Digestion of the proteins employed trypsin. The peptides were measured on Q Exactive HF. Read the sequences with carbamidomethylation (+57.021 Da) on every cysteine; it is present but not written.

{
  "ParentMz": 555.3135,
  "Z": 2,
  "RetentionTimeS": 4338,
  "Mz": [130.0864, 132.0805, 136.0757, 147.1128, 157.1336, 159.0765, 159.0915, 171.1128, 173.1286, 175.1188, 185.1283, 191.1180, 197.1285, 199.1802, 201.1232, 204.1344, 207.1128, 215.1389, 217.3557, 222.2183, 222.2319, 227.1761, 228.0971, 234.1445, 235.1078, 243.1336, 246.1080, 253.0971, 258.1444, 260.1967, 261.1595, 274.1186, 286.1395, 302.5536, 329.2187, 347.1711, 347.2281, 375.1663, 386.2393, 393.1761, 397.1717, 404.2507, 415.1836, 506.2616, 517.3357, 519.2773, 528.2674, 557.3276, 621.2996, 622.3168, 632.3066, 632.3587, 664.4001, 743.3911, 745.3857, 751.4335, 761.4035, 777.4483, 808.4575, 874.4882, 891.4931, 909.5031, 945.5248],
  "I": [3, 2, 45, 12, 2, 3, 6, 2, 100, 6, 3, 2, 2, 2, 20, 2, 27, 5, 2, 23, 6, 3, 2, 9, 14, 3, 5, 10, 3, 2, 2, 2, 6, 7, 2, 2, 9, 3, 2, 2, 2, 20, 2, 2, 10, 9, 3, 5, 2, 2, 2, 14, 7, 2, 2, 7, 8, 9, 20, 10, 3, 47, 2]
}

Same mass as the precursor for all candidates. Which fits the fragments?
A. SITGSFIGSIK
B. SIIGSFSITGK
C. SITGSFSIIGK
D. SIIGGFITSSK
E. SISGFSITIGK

(A)

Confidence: 99%
Ion assignments:
130.09 → y1-NH3
147.11 → y1
159.08 → int. TG
171.11 → int. IG
173.13 → a2
197.13 → int. IT-H2O
201.12 → b2
207.11 → int. SF-CO
215.14 → int. IT
228.10 → int. TGS-H2O
235.11 → int. SF
246.11 → int. TGS
258.14 → int. IGS
260.20 → y2
261.16 → int. FI
329.22 → y3-H2O
347.23 → y3
386.24 → y4-H2O
393.18 → int. TGSF
404.25 → y4
517.34 → y5
664.40 → y6
745.39 → b8-H2O
751.43 → y7
808.46 → y8
891.49 → y9-H2O
909.50 → y9